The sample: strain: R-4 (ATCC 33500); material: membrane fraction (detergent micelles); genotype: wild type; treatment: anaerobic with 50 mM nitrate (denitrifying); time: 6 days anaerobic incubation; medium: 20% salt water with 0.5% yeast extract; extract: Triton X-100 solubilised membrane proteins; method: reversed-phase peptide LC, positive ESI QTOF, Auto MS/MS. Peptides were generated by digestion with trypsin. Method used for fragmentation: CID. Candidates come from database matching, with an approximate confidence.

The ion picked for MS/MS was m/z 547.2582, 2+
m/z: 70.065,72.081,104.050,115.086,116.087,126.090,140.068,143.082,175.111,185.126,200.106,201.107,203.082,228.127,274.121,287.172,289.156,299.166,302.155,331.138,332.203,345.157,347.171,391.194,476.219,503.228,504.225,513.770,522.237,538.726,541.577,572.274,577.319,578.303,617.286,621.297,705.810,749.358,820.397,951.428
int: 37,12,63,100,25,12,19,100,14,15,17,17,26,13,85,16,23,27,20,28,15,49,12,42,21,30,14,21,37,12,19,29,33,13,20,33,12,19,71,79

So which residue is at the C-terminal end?
That is arginine (R).

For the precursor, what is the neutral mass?
The m/z less the proton mass (1.00728), all multiplied by 2, is 1092.502 Da.

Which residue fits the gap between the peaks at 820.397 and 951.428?
The residue matching the gap of 131.031 is methionine (M), residue mass 131.040.

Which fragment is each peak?
391.194 = y3 +SER, 522.237 = y4 +M, 621.297 = y5 +V, 749.358 = y6 +Q, 820.397 = y7 +A, 951.428 = y8 +M, 476.219 = y8²⁺, 143.082 = b1 +(+43.01)-V, 274.121 = b2 +M, 345.157 = b3 +A, 504.225 = y4-H2O, 302.155 = y5-H2O²⁺, 115.086 = a1, 72.081 = Imm-V, 116.087 = a1+i

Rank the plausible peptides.
1. (+43.01)-VMAQVMSER 90%

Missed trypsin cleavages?
No.

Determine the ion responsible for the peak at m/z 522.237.
Ion: y4. m/z: 522.237. Corresponds to the last 4 residues (MSER), charge 1+.